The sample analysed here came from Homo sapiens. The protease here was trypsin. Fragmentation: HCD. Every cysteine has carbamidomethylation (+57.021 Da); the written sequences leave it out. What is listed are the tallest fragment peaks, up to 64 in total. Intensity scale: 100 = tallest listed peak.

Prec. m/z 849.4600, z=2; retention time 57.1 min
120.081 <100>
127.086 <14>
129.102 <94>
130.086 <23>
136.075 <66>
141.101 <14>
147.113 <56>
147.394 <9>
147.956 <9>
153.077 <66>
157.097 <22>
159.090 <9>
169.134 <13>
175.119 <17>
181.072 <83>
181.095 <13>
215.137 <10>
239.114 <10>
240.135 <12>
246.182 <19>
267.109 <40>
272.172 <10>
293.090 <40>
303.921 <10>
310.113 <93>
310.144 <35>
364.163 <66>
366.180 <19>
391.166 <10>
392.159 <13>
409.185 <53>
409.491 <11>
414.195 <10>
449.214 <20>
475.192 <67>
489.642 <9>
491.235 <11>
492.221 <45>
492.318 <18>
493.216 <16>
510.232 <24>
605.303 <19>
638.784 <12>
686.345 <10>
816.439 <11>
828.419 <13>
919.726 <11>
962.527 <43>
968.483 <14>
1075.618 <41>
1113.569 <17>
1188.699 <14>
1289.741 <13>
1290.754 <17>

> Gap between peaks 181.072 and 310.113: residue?
The gap amounts to 129.041; the matching residue is glutamate (E) at residue mass 129.043.

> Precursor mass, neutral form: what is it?
The value is 1696.905 Da, the product of (m/z − 1.00728) and 2.

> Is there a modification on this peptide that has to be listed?
Yes. Modification entry: carbamylation on the N-terminus.

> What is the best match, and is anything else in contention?
[Carbamyl]-HEVTILGGLNEFVVK - fairly confident

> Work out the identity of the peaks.
147.113 y1, 246.182 y2, 492.318 y4, 962.527 y9, 1075.618 y10, 1188.699 y11, 1289.741 y12, 181.072 b1, 310.113 b2, 409.185 b3, 510.232 b4, 129.102 y1-H2O, 130.086 y1-NH3, 391.166 b3-H2O, 492.221 b4-H2O, 605.303 b5-H2O, 153.077 a1, 215.137 internal TI, 414.195 internal GLNE, 120.081 imm. F, 1290.754 y12 isotope

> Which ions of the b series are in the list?
b1, b2, b3 and b4.

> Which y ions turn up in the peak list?
y1, y2, y4, y9, y10, y11 and y12.